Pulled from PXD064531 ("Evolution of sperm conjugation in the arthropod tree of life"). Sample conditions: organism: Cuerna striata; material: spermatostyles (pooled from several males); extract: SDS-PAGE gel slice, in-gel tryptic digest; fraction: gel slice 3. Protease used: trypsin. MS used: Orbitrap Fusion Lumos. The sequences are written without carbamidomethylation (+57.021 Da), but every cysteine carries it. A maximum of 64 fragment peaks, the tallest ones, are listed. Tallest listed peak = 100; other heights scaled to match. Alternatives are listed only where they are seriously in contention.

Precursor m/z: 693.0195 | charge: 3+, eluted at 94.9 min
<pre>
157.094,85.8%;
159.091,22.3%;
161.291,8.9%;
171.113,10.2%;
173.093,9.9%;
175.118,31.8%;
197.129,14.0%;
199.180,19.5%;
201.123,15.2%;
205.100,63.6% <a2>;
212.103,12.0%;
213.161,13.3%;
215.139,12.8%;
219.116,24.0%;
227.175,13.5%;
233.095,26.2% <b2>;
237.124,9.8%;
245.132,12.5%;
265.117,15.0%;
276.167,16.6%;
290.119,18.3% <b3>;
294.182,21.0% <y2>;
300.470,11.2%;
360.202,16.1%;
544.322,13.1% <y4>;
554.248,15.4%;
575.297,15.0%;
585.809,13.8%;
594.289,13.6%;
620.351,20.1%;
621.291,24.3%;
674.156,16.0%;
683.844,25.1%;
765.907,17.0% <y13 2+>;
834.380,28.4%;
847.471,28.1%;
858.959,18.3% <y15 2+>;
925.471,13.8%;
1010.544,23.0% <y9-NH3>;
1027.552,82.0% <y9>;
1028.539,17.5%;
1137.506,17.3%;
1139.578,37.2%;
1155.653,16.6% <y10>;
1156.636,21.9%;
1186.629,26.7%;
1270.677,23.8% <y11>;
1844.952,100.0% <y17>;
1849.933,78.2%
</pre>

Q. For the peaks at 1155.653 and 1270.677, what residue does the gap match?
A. A residue mass of 115.027, that of aspartate (D), matches the observed gap of 115.024.

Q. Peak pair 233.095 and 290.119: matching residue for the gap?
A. The observed gap, 57.024, agrees with the residue mass of glycine (G), 57.021.

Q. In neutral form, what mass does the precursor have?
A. 2076.037 Da, obtained as 3 × (m/z − 1.00728).

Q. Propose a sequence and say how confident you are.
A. TMGAGELFDKPADLSHLFK
Probability: 99%

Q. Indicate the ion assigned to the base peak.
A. m/z 1844.952 is due to y17, that is, the last 17 residues (GAGELFDKPADLSHLFK), charge 1+.

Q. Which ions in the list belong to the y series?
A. y2, y4, y9, y10, y11, y13, y15 and y17.

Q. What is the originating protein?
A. Serpin domain-containing protein (g.34922, A0A1B6FTW1, Cuerna arida), residues 317 to 335; the same sequence is also encoded elsewhere (other genes: 1).